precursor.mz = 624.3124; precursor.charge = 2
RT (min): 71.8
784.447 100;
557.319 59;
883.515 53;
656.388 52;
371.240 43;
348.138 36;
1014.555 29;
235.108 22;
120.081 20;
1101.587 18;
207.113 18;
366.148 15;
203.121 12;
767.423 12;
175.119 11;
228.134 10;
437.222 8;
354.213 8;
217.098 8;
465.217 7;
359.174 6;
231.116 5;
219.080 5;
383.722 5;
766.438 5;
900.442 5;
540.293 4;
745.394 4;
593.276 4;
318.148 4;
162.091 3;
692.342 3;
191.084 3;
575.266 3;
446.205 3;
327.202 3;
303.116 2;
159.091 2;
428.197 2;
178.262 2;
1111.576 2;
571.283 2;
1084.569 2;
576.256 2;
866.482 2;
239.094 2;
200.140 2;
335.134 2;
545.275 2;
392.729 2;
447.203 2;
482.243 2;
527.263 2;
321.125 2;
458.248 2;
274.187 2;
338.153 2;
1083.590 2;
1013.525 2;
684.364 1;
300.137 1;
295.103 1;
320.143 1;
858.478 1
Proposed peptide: no peptide assigned
Precursor neutral mass: 1246.610 Da

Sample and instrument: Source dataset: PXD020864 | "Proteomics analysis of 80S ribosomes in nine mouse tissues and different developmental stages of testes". The sample was prepared from Mus musculus. The sample: material: kidney; time: adult; extract: 80S ribosome (monosome) proteins. Proteins were digested with trypsin. These are HCD spectra acquired on Orbitrap Fusion Lumos.